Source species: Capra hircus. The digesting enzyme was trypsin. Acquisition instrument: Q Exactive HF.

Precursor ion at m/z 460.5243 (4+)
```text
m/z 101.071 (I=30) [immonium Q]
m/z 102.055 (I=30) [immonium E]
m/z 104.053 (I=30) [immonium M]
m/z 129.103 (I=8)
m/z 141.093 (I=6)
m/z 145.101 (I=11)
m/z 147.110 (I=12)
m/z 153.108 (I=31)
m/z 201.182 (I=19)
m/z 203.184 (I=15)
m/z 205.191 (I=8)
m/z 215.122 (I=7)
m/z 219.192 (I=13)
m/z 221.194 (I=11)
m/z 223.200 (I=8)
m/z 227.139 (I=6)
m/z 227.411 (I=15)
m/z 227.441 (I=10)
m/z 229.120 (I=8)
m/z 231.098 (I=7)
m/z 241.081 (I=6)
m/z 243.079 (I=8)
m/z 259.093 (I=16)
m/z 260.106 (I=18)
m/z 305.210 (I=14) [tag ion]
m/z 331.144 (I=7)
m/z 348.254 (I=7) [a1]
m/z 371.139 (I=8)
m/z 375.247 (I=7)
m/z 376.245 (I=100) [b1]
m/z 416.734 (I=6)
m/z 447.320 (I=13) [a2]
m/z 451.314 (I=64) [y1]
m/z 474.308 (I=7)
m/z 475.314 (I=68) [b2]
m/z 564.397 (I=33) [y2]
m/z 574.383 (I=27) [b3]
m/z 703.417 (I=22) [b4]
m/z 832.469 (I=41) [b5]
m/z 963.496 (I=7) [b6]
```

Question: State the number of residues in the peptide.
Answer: Peptide length = 11 residues.

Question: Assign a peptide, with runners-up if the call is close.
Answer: [iTRAQ8plex]-AVVEEMQALLK[iTRAQ8plex] - confident

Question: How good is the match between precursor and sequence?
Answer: The m/z should be 460.5272 in theory, so the error is -6.3 ppm.

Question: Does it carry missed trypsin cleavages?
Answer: The peptide contains none.

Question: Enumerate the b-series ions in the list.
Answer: b1, b2, b3, b4, b5 and b6.

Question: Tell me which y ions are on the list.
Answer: y1 and y2.